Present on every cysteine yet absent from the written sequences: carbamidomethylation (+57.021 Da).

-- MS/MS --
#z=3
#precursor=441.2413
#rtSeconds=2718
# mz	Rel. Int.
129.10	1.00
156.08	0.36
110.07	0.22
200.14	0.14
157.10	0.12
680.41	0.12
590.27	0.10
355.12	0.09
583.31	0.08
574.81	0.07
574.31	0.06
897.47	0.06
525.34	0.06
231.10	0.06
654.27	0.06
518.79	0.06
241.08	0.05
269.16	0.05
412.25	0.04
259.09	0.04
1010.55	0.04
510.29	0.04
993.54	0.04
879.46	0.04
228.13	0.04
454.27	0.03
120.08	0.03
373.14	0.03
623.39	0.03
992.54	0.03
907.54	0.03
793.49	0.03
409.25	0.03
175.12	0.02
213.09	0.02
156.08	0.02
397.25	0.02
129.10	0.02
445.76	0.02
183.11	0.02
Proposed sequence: EERNLLSVAYK
Posterior probability: 45%
Close rivals: -
Annotation:
  231.10 a2
  241.08 b2-18
  259.09 b2
  397.25 y7^2+
  445.76 y8-17^2+
  454.27 y8^2+
  680.41 y6
  793.49 y7
  907.54 y8

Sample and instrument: Experimental condition: organism: Glycine max; material: soybean protein isolate; extract: alkaline extraction, acid precipitation, soluble at pH 7.2, ultrafiltration 3 kDa. Proteins were cut into peptides with trypsin. For these measurements the instrument was Orbitrap Exploris 480 and fragmentation was done by HCD.